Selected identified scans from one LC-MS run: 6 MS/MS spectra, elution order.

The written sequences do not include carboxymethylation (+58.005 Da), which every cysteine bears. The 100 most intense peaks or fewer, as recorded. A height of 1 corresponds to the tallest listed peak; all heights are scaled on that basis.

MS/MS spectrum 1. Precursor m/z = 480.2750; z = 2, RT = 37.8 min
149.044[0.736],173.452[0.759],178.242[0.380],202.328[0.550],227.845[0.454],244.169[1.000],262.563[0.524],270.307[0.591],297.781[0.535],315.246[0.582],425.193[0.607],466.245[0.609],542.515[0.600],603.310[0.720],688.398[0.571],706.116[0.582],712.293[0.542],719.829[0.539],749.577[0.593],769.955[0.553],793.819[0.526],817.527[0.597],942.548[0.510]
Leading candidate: RPPDHIPK
Conf.: highly likely
Alternative assignments: n/a
Mods: none | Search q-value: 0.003 | Protein's organism: Homo sapiens
Fragment ions: y2 (244.169); b4 (466.245); b5 (603.310)

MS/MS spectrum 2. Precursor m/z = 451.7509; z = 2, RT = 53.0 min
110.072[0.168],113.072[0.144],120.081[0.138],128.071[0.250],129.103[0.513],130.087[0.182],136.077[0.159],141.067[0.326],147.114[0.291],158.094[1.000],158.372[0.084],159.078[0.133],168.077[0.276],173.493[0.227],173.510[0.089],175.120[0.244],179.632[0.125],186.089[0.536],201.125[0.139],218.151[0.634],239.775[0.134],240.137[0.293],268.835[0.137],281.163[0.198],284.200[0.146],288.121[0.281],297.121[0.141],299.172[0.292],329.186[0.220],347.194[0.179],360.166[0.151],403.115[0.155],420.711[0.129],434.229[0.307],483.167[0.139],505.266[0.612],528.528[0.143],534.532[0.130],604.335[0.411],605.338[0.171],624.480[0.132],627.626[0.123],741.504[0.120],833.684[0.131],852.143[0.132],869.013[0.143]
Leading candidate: NALVASEAK
Conf.: almost certain
Alternative assignments: n/a
Mods: none | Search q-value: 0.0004 | Protein's organism: Homo sapiens
Fragment ions: y1 (147.114); y2 (218.151); y3 (347.194); y4 (434.229); y5 (505.266); y6 (604.335); b2 (186.089); b3 (299.172); y1-H2O (129.103); y1-NH3 (130.087); y2-NH3 (201.125); y3-H2O (329.186); b2-H2O (168.077); b3-H2O (281.163); a2 (158.094); AS-H2O internal (141.067); AS internal (159.078); ALV internal (284.200); ASE internal (288.121); y6 M+1 (605.338)

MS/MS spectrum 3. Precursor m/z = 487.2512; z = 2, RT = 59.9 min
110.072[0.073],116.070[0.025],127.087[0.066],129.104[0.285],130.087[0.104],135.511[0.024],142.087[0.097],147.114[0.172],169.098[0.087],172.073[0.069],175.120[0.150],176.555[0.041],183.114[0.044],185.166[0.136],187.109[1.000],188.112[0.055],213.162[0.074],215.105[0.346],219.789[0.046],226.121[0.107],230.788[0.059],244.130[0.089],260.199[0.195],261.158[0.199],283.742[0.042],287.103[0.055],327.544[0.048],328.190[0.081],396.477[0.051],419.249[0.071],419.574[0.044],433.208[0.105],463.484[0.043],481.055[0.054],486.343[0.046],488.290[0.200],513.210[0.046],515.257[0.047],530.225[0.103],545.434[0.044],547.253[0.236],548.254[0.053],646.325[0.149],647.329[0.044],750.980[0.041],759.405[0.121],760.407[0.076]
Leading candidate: DVLVNGDNK
Conf.: almost certain
Alternative assignments: n/a
Mods: none | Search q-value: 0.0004 | Protein's organism: Homo sapiens
Fragment ions: y1 (147.114); y2 (261.158); y4 (433.208); y5 (547.253); y6 (646.325); y7 (759.405); b2 (215.105); b3 (328.190); y1-H2O (129.104); y1-NH3 (130.087); y2-NH3 (244.130); y5-NH3 (530.225); a2 (187.109); NG internal (172.073); VL-CO internal (185.166); VL internal (213.162); NGD internal (287.103); a2 M+1 (188.112); y5 M+1 (548.254); y6 M+1 (647.329); y7 M+1 (760.407)

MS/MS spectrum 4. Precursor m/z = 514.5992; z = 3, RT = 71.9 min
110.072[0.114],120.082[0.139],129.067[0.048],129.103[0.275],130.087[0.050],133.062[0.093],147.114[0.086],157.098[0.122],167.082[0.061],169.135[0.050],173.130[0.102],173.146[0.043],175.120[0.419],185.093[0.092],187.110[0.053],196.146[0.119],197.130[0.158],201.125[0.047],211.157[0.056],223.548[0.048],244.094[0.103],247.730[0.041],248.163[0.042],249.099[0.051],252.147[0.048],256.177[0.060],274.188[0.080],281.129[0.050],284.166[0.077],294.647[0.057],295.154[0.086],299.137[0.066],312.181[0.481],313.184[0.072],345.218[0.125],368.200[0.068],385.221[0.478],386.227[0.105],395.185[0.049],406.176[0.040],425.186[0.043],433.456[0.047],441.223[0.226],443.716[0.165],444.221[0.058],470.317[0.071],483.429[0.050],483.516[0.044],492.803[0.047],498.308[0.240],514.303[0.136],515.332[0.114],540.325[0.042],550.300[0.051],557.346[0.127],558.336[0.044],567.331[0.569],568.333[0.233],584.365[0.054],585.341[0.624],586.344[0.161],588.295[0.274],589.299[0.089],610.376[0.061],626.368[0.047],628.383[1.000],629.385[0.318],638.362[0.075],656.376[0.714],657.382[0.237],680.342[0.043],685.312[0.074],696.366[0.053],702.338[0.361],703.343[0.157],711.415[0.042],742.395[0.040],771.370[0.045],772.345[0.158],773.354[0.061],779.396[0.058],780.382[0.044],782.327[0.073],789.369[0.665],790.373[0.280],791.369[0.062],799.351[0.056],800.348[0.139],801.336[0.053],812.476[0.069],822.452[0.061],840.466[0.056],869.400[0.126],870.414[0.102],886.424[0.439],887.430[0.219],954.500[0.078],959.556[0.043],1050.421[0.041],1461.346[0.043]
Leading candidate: RVEISAPSNFEHR
Conf.: almost certain
Alternative assignments: n/a
Mods: none | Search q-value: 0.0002 | Protein's organism: Homo sapiens
Fragment ions: y1 (175.120); y2 (312.181); y3 (441.223); y4 (588.295); y4(2+) (294.647); y5 (702.338); y6 (789.369); y6(2+) (395.185); y7 (886.424); y7(2+) (443.716); b2 (256.177); b3 (385.221); b4 (498.308); b5 (585.341); b6 (656.376); b8 (840.466); b9 (954.500); y2-NH3 (295.154); y5-NH3 (685.312); y6-H2O (771.370); y6-NH3 (772.345); y7-NH3 (869.400); b3-NH3 (368.200); b5-H2O (567.331); b5-H2O(2+) (284.166); b6-H2O (638.362); b8-H2O (822.452); a5 (557.346); a6 (628.383); PS-CO internal (157.098); PS-H2O internal (167.082); IS-CO internal (173.130); PS internal (185.093); IS internal (201.125); PSN-H2O internal (281.129); PSN internal (299.137); imm H (110.072); imm F (120.082); y2 M+1 (313.184); b3 M+1 (386.227); y7(2+) M+1 (444.221); b5-H2O M+1 (568.333); b5 M+1 (586.344); y4 M+1 (589.299); a6 M+1 (629.385); b6 M+1 (657.382); y5 M+1 (703.343); y6-NH3 M+1 (773.354); y6 M+1 (790.373); y6 M+2 (791.369); y7 M+1 (887.430)

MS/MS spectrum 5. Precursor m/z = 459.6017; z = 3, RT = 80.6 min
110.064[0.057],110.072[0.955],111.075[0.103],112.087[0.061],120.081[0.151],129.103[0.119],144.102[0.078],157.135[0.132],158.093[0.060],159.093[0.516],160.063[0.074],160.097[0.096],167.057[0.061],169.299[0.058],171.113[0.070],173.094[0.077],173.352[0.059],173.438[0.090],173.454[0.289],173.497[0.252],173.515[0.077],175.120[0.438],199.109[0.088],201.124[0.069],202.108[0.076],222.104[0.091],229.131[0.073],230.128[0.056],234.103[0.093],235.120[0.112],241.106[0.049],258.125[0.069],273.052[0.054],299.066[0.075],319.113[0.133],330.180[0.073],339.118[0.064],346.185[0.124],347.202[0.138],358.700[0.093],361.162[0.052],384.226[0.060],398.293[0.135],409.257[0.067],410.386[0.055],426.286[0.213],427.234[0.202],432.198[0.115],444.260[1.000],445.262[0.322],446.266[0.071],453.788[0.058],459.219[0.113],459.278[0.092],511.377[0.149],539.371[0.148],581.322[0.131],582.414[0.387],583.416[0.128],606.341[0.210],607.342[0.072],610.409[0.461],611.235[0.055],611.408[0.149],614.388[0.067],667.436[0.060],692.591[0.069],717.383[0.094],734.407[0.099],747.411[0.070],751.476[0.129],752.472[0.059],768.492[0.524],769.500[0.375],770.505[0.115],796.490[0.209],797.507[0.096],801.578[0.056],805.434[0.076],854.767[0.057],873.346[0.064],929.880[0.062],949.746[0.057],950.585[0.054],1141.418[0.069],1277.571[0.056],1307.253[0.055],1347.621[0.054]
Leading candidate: RVGIIAWHPTAR
Conf.: almost certain
Alternative assignments: n/a
Mods: none | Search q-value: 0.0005 | Protein's organism: Homo sapiens
Fragment ions: y1 (175.120); y4 (444.260); y5 (581.322); b4 (426.286); b5 (539.371); b6 (610.409); b7 (796.490); y1-NH3 (158.093); y2-NH3 (229.131); y3-NH3 (330.180); y4-NH3 (427.234); b2-NH3(2+) (120.081); b4-NH3 (409.257); a4 (398.293); a5 (511.377); a6 (582.414); a7 (768.492); GI internal (171.113); TA internal (173.094); PT internal (199.109); HP internal (235.120); AW internal (258.125); imm H (110.072); imm R-NH3 (112.087); imm W (159.093); imm H M+1 (111.075); imm W M+1 (160.097); y4 M+1 (445.262); y4 M+2 (446.266); a6 M+1 (583.416); b6 M+1 (611.408); a7 M+1 (769.500); a7 M+2 (770.505)

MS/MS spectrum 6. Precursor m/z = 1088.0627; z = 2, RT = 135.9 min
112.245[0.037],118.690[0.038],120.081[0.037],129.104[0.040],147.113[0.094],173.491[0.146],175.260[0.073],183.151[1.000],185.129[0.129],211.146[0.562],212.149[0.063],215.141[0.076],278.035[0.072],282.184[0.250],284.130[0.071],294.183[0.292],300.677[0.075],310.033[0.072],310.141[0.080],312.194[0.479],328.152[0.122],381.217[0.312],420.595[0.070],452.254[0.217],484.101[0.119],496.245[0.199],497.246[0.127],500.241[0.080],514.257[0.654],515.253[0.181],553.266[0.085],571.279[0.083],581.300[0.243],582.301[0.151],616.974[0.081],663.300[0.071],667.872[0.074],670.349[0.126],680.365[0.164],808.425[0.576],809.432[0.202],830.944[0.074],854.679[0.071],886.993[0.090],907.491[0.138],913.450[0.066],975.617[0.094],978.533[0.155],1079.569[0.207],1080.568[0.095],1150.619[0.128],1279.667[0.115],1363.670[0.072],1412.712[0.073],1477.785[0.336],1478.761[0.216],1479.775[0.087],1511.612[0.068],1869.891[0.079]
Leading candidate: LAPITSDPTEATAVGAVEASFK
Conf.: almost certain
Alternative assignments: n/a
Mods: none | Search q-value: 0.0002 | Protein's organism: Homo sapiens
Fragment ions: y1 (147.113); y2 (294.183); y3 (381.217); y4 (452.254); y5 (581.300); y6 (680.365); y8 (808.425); y9 (907.491); y10 (978.533); y11 (1079.569); y12 (1150.619); y13 (1279.667); y15 (1477.785); b2 (185.129); b3 (282.184); y1-H2O (129.104); y14-NH3 (1363.670); PTE-H2O internal (310.141); PIT internal (312.194); PTE internal (328.152); PTEAT internal (500.241); PITSD internal (514.257); PTEATA internal (571.279); imm F (120.081); y5 M+1 (582.301); y8 M+1 (809.432); y11 M+1 (1080.568)

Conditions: Derived from Homo sapiens. Experimental condition: material: immortalized podocytes, streptavidin pulldown; treatment: BioID bait Cdc42; genotype: nucleotide-free mutant. Protease used: trypsin. The instrument in this experiment was Orbitrap Fusion.